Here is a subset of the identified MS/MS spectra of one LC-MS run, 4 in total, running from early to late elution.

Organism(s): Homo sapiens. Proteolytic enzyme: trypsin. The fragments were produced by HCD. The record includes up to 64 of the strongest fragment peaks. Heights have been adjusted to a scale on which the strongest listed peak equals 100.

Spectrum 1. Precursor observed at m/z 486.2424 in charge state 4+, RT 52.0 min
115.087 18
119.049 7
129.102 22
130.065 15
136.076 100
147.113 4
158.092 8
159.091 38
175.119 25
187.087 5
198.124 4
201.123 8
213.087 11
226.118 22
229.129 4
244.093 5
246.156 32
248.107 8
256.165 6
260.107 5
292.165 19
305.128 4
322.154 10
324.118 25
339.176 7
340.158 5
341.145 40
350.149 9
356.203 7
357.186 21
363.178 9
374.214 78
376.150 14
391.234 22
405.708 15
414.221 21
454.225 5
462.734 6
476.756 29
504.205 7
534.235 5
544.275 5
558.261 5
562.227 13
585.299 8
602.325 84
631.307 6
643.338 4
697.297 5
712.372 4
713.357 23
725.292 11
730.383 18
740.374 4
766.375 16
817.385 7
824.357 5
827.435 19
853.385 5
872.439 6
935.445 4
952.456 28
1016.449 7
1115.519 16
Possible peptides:
  YKVPDYWYPQDLQAR	98%
Mods: none
Precursor mass error: -0.8 ppm
Explained intensity: 76%
Protein match: Glutathione S-transferase theta-1 (GSTT1, P30711)
Residues: 78-92
Organism: Homo sapiens
Labelled peaks: Y immonium = 136.076 | y1-NH3 = 158.092 | W immonium = 159.091 | y1 = 175.119 | int. PQ-CO = 198.124 | int. PD = 213.087 | int. PQ = 226.118 | y2-NH3 = 229.129 | int. QD = 244.093 | y2 = 246.156 | b2 = 292.165 | int. YW-CO = 322.154 | int. PQD = 341.145 | int. YW = 350.149 | y3-H2O = 356.203 | y3-NH3 = 357.186 | y3 = 374.214 | int. PDY = 376.150 | b3 = 391.234 | y7-NH3(2+) = 405.708 | y7(2+) = 414.221 | int. YPQD = 504.205 | b8(2+) = 558.261 | int. PDYW = 562.227 | b5-H2O = 585.299 | y5 = 602.325 | y6-H2O = 712.372 | y6-NH3 = 713.357 | int. PDYWY = 725.292 | y6 = 730.383 | b6 = 766.375 | y13-NH3(2+) = 817.385 | y7 = 827.435 | b7 = 952.456 | b8 = 1115.519

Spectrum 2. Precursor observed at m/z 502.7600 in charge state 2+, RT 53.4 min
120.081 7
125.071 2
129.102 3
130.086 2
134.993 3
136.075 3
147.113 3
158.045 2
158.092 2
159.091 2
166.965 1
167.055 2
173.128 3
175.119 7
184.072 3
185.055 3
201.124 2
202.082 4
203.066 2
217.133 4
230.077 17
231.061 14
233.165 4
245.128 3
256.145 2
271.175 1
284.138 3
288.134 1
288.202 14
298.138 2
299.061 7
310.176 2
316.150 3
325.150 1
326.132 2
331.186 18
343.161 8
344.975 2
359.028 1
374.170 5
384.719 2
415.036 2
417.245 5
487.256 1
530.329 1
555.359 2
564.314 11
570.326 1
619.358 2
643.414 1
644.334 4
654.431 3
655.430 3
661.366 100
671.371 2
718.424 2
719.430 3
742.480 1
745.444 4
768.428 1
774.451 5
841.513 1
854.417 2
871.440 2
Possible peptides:
  NDIPFELR selected as M+1	90%
Mods: none
Explained intensity: 66%
Protein match: Glutathione S-transferase theta-1 (GSTT1, P30711)
Residues: 24-31
Organism: Homo sapiens
Labelled peaks: F immonium = 120.081 | y1-NH3 = 158.092 | y1 = 175.119 | a2 = 202.082 | int. PF-CO = 217.133 | b2 = 230.077 | int. PF = 245.128 | y2-NH3 = 271.175 | y2 = 288.202 | b3-H2O = 325.150 | b3-NH3 = 326.132 | y5(2+) = 331.186 | b3 = 343.161 | int. PFE = 374.170 | y3 = 417.245 | int. IPFE = 487.256 | y4 = 564.314 | y5-NH3 = 644.334 | y5 = 661.366 | y6 = 774.451

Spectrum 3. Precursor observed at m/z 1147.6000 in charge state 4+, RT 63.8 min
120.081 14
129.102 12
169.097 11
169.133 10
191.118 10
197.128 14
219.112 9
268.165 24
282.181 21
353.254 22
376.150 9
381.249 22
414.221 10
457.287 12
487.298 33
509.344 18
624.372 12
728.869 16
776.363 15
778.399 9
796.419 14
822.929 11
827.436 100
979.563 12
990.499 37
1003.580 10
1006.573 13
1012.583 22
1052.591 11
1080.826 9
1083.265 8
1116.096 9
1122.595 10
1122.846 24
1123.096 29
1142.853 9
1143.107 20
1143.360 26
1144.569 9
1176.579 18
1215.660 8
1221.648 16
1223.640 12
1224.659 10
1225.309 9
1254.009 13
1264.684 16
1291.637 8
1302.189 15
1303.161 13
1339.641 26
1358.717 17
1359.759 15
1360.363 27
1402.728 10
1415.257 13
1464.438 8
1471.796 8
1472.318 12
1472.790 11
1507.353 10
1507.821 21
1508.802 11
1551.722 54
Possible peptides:
  VPALKDGDFTLTESVAILLYLTRKYKVPDYWYPQDLQAR selected as M+1	90%
Mods: none
Explained intensity: 67%
Protein match: Glutathione S-transferase theta-1 (GSTT1, P30711)
Residues: 54-92
Organism: Homo sapiens
Labelled peaks: F immonium = 120.081 | int. PA = 169.097 | a2 = 169.133 | b2 = 197.128 | b3 = 268.165 | int. PAL = 282.181 | a4 = 353.254 | int. PDY = 376.150 | b4 = 381.249 | y7(2+) = 414.221 | y4 = 487.298 | b5 = 509.344 | b6 = 624.372 | b14-H2O(2+) = 728.869 | y12(2+) = 776.363 | b8 = 796.419 | b16(2+) = 822.929 | y7 = 827.436 | y8 = 990.499 | b27(3+) = 1012.583 | b29(3+) = 1083.265 | y38(4+) = 1122.595 | y38(4+)+i = 1122.846 | y38(4+)+2i = 1123.096 | prec-H2O(4+) = 1142.853 | prec-NH3(4+) = 1143.107 | prec-NH3(4+)+i = 1143.360 | y9 = 1176.579 | b32(3+) = 1254.009 | y10 = 1339.641 | y21(2+) = 1358.717 | y35(3+) = 1402.728 | y22(2+) = 1415.257 | y23(2+) = 1471.796 | y12 = 1551.722

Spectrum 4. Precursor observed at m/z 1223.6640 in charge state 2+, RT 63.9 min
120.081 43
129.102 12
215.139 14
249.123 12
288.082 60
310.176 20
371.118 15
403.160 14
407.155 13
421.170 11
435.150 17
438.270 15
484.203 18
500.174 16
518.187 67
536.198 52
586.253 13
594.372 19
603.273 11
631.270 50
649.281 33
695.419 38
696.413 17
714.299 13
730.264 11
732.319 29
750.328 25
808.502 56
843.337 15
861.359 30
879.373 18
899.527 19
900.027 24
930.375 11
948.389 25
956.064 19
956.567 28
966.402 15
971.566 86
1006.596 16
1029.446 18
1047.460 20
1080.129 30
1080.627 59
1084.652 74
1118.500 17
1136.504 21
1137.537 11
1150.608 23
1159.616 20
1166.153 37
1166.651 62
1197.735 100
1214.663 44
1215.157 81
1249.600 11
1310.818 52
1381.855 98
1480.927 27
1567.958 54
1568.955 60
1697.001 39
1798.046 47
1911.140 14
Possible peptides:
  DGDFTLTESVAILLYLTRKYK	99%
Mods: none
Precursor mass error: -0.8 ppm
Explained intensity: 90%
Protein match: Glutathione S-transferase theta-1 (GSTT1, P30711)
Residues: 59-79
Organism: Homo sapiens
Labelled peaks: F immonium = 120.081 | y1-H2O = 129.102 | int. TL = 215.139 | int. FT = 249.123 | b3 = 288.082 | y2 = 310.176 | a4 = 407.155 | int. GDFT = 421.170 | b4 = 435.150 | y3 = 438.270 | b5-H2O = 518.187 | b5 = 536.198 | y4 = 594.372 | b6-H2O = 631.270 | b6 = 649.281 | y5 = 695.419 | b7-H2O = 732.319 | b7 = 750.328 | y6 = 808.502 | b8-H2O = 861.359 | b8 = 879.373 | y15(2+) = 899.527 | y15(2+)+i = 900.027 | b9-H2O = 948.389 | y16(2+) = 956.064 | y16(2+)+i = 956.567 | b9 = 966.402 | y7 = 971.566 | y17(2+) = 1006.596 | b10-H2O = 1047.460 | y18(2+) = 1080.129 | y18(2+)+i = 1080.627 | y8 = 1084.652 | b11-H2O = 1118.500 | b11 = 1136.504 | b20(2+) = 1150.608 | y20(2+) = 1166.153 | y20(2+)+i = 1166.651 | y9 = 1197.735 | prec-H2O(2+) = 1214.663 | prec-NH3(2+) = 1215.157 | b12 = 1249.600 | y10 = 1310.818 | y11 = 1381.855 | y12 = 1480.927 | y13 = 1567.958 | y13+i = 1568.955 | y14 = 1697.001 | y15 = 1798.046 | y16 = 1911.140